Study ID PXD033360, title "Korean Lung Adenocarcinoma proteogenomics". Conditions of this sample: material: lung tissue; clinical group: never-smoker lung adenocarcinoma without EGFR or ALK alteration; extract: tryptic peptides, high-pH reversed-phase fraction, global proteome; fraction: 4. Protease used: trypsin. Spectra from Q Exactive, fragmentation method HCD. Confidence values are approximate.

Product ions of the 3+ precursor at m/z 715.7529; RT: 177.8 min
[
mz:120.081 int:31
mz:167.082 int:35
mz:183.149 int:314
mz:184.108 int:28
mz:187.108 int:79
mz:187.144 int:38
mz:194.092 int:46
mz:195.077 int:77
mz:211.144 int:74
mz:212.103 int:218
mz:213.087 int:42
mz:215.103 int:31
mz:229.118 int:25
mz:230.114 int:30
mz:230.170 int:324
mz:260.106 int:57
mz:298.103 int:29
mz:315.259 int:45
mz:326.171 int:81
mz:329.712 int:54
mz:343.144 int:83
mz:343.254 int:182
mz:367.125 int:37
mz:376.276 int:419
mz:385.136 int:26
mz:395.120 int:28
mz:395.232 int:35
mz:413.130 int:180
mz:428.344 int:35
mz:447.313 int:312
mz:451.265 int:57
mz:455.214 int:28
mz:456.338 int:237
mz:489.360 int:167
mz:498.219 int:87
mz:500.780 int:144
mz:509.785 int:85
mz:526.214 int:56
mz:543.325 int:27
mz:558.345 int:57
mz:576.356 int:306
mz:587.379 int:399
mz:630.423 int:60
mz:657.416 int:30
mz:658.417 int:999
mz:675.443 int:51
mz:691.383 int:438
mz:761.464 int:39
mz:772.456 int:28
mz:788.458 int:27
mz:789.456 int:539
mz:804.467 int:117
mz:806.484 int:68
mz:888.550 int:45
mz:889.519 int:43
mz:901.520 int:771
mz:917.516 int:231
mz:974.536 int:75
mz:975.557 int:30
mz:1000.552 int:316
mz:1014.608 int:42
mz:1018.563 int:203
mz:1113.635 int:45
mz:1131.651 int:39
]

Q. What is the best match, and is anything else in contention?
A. [TMT6plex]-LIMAMQTLIPIDEAK[TMT6plex]
Estimated confidence: near certain

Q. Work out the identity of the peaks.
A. 183.149: int(IP-CO), 211.144: int(IP), 212.103: int(QT-H2O), 229.118: int(ID), 230.114: int(QT), 230.170: intact tag, 260.106: int(MQ), 315.259: a1, 326.171: int(PID), 343.254: b1, 376.276: y1, 428.344: a2, 447.313: y2, 451.265: y6++, 455.214: int(PIDE), 456.338: b2, 558.345: y3-H2O, 576.356: y3, 587.379: b3, 630.423: a4, 658.417: b4, 691.383: y4, 761.464: a5, 789.456: b5, 804.467: y5, 889.519: a6, 901.520: y6, 917.516: b6, 1000.552: b7-H2O, 1014.608: y7, 1018.563: b7, 1113.635: b8-H2O, 1131.651: b8

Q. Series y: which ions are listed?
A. y1, y2, y3, y4, y5, y6 and y7.

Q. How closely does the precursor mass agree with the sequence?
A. Since the calculated m/z is 715.7524, the error works out to +0.7 ppm.

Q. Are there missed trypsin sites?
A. None.

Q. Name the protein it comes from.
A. Importin-4 (IPO4, Q8TEX9), residues 206 to 220.